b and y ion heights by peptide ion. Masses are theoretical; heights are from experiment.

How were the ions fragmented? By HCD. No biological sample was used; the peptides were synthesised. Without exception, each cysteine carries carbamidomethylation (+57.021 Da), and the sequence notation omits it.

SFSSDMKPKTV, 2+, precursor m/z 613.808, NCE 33
118.086;5 [y(1)]
219.134;36 [y(2)]
235.108;76 [b(2)]
322.140;9 [b(3)]
444.282;75 [y(4)]
496.758;18 [y(9)^2+]
555.268;11 [b(10)^2+]
572.377;17 [y(5)]
703.417;27 [y(6)]
818.444;22 [y(7)]
905.476;40 [y(8)]
992.508;100 [y(9)]
1008.482;9 [b(9)]

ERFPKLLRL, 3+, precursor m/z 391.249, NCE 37
132.102;1 [y(1)]
217.113;1 [b(3)^2+]
286.151;87 [b(2)]
288.203;47 [y(2)]
370.263;1 [y(6)^2+]
386.229;2 [b(6)^2+]
401.287;100 [y(3)]
433.219;49 [b(3)]
514.371;63 [y(4)]
530.272;2 [b(4)]
642.466;14 [y(5)]
658.367;11 [b(5)]
739.519;2 [y(6)]

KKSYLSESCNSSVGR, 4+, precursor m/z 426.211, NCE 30
129.102;29 [b(2)^2+]
166.108;6 [y(3)^2+]
175.119;22 [y(1)]
209.624;3 [y(4)^2+]
232.140;74 [y(2)]
253.140;2 [y(5)^2+]
257.197;5 [b(2)]
310.692;4 [b(5)^2+]
331.209;91 [y(3)]
354.208;2 [b(6)^2+]
418.241;100 [y(4)]
418.729;8 [b(7)^2+]
428.868;4 [b(11)^3+]
462.245;18 [b(8)^2+]
505.273;38 [y(5)]
507.293;7 [b(4)]
542.261;9 [b(9)^2+]
599.282;14 [b(10)^2+]
619.316;11 [y(6)]
620.377;8 [b(5)]
707.409;4 [b(6)]
836.451;5 [b(7)]
923.483;4 [b(8)]

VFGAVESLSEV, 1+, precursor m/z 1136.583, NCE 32
247.144;20 [b(2)]
304.166;58 [b(3)]
334.161;5 [y(3)]
375.203;100 [b(4)]
474.271;22 [b(5)]
603.314;7 [b(6)]
690.346;6 [b(7)]

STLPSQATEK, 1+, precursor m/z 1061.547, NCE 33
147.113;5 [y(1)]
189.087;2 [b(2)]
276.155;3 [y(2)]
302.171;3 [b(3)]
377.203;13 [y(3)]
448.240;21 [y(4)]
576.299;10 [y(5)]
663.331;7 [y(6)]
685.352;6 [b(7)]
760.384;100 [y(7)]
786.399;2 [b(8)]
873.468;14 [y(8)]
915.442;2 [b(9)]

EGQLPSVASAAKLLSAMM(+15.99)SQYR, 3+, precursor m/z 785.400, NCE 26
175.119;3 [y(1)]
315.130;24 [b(3)]
338.182;1 [y(2)]
428.214;8 [b(4)]
553.273;2 [y(4)]
700.308;2 [y(5)]
707.863;1 [y(12)^2+]
743.381;1 [y(13)^2+]
786.897;3 [y(14)^2+]
822.416;9 [y(15)^2+]
831.349;4 [y(6)]
871.950;4 [y(16)^2+]
902.386;4 [y(7)]
915.466;6 [y(17)^2+]
963.992;100 [y(18)^2+]
989.418;9 [y(8)]
1020.534;12 [y(19)^2+]
1084.564;2 [y(20)^2+]
1102.502;5 [y(9)]
1215.586;2 [y(10)]

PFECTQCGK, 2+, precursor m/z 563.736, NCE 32
147.113;6 [y(1)]
204.134;11 [y(2)]
245.128;44 [b(2)]
364.165;36 [y(3)]
374.171;18 [b(3)]
377.155;1 [y(6)^2+]
492.223;10 [y(4)]
515.210;4 [y(8)^2+]
534.202;6 [b(4)]
593.271;24 [y(5)]
635.249;2 [b(5)]
753.302;53 [y(6)]
763.308;3 [b(6)]
882.344;100 [y(7)]
923.339;1 [b(7)]
1029.413;84 [y(8)]

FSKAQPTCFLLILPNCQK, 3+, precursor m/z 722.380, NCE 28
147.113;2 [y(1)]
235.108;1 [b(2)]
275.171;1 [y(2)]
323.652;8 [y(5)^2+]
363.203;2 [b(3)]
380.195;6 [y(6)^2+]
380.703;2 [b(7)^2+]
434.240;1 [b(4)]
435.202;5 [y(3)]
460.718;2 [b(8)^2+]
493.279;1 [y(8)^2+]
534.253;6 [b(9)^2+]
549.245;4 [y(4)]
562.298;14 [b(5)]
590.795;11 [b(10)^2+]
646.298;100 [y(5)]
659.351;1 [b(6)]
703.879;5 [b(12)^2+]
759.382;39 [y(6)]
760.399;18 [b(7)]
872.466;32 [y(7)]
920.429;4 [b(8)]
985.550;19 [y(8)]
1067.498;8 [b(9)]
1098.634;3 [y(9)]
1180.582;8 [b(10)]
1245.702;1 [y(10)]
1293.666;10 [b(11)]
1406.750;3 [b(12)]